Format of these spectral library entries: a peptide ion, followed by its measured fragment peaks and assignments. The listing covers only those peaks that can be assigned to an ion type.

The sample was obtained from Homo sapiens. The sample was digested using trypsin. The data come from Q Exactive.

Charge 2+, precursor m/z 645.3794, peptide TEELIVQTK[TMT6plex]
203.103 = 39 a2
213.087 = 9 b2-H2O
215.139 = 14 int(EL-CO)
227.175 = 9 int(LI)
230.170 = 53 whole tag
231.098 = 93 b2
243.134 = 16 int(EL)
259.092 = 8 int(EE)
342.129 = 12 b3-H2O
354.167 = 8 int(EEL-H2O)
360.140 = 100 b3
372.178 = 9 int(EEL)
376.275 = 45 y1
445.230 = 6 a4
455.213 = 10 b4-H2O
473.224 = 24 b4
477.323 = 69 y2
587.370 = 12 y3-H2O
588.356 = 25 y3-NH3
605.382 = 67 y3
686.443 = 7 y4-H2O
704.450 = 99 y4
817.534 = 30 y5
930.622 = 8 y6
Chance of being right: 99%

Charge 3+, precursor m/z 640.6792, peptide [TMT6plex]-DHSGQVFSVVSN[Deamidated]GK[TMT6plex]
101.071 = 11 Q immonium
110.072 = 14 H immonium
120.081 = 12 F immonium
187.107 = 3 int(SV)
235.108 = 3 int(FS)
345.195 = 3 b1
368.681 = 3 b5-H2O(2+)
376.277 = 6 y1
433.297 = 44 y2
482.255 = 10 b2
548.322 = 10 y3
569.288 = 5 b3
608.298 = 3 b4-H2O
626.308 = 18 b4
635.356 = 34 y4
643.335 = 22 b10(2+)
726.372 = 25 a5
734.420 = 11 y5
754.368 = 100 b5
825.443 = 23 a6
853.437 = 24 b6
1069.525 = 12 b8-H2O
1087.533 = 3 b8
Chance of being right: 99%

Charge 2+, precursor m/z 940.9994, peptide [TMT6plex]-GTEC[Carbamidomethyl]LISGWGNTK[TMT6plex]
230.170 = 100 whole tag
274.123 = 5 int(C[Carbamidomethyl]L)
287.191 = 10 b1
376.276 = 35 y1
388.240 = 6 b2
477.325 = 10 y2
489.285 = 11 a3
517.282 = 26 b3
648.389 = 13 y4
649.318 = 31 a4
677.313 = 43 b4
762.403 = 26 a5
790.396 = 29 b5
834.472 = 7 y5
875.487 = 9 a6
891.494 = 6 y6
903.486 = 20 b6
978.521 = 16 y7
990.521 = 10 b7
1047.543 = 5 b8
Chance of being right: 99%